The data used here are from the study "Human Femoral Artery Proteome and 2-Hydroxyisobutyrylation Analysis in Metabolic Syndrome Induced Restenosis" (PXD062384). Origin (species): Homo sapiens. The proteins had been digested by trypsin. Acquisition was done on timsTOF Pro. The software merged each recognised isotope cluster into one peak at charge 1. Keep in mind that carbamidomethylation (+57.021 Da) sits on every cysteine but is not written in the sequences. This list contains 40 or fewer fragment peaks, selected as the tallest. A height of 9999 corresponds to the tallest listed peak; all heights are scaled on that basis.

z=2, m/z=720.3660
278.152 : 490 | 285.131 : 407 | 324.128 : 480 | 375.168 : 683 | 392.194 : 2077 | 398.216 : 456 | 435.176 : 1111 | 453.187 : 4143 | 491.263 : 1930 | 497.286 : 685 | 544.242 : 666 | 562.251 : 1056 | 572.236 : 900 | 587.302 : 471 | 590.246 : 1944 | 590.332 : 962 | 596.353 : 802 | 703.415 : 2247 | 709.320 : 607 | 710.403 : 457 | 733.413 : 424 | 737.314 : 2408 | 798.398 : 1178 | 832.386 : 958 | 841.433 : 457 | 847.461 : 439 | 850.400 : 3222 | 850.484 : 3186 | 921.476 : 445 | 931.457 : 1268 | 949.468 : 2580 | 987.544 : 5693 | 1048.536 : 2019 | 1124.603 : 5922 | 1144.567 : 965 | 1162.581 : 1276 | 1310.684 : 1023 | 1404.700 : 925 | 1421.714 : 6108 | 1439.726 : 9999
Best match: EWHHFLVVNMK (confident)
PTMs: none | Calculated monoisotopic mass: 1438.7180 Da | Error: -0.4 ppm | Explained intensity: 82% | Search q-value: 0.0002 | Measured neutral mass: 1438.717 Da | Order taken from the database: M10-K11
Fragment assignments:
parent	1439.726
y9	1124.603
y8	987.544
b3	453.187
b6	850.400
y7	850.484
b7	949.468
b5	737.314
y6	703.415
y3	392.194
b8	1048.536
b4	590.246
y4	491.263
b9	1162.581
b7-H2O	931.457
b3-H2O	435.176
a4	562.251
y10	1310.684
b9-H2O	1144.567
y5	590.332
b6-H2O	832.386
b4-H2O	572.236
int HFLV	497.286
y3-NH3	375.168
a5	709.320
y2	278.152
int HFL	398.216
a7	921.476